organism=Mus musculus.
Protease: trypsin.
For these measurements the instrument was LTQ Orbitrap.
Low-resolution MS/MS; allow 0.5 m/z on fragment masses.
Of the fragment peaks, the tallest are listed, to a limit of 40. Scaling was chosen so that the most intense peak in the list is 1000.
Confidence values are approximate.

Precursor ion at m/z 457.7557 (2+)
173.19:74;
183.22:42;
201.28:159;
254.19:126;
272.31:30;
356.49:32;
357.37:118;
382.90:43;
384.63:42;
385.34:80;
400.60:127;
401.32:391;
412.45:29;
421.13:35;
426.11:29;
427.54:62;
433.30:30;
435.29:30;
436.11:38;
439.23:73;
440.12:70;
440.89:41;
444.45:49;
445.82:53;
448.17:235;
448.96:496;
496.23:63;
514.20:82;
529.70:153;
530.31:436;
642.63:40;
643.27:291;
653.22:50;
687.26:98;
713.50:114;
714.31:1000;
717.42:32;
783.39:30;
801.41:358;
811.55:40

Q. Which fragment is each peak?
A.
y6	714.31
precursor-H2O++	448.96
y4	530.31
y3	401.32
y7	801.41
y5	643.27
b2	201.28
b3-H2O	254.19
b5	514.20
b4	385.34
a2	173.19
b5-H2O	496.23
b2-H2O	183.22
y7-H2O	783.39
b3	272.31

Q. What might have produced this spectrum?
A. ISALEGYR(+6)
Confidence: secure, 99%

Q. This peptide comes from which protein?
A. Asparagine--tRNA ligase, cytoplasmic (Nars1, Q8BP47), residues 128 to 135.

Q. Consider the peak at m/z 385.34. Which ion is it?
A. The peak at m/z 385.34 belongs to b4, i.e. the first 4 residues (ISAL), charge 1+.

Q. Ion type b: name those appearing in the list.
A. b2, b3, b4 and b5.

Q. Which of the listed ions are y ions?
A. y3, y4, y5, y6 and y7.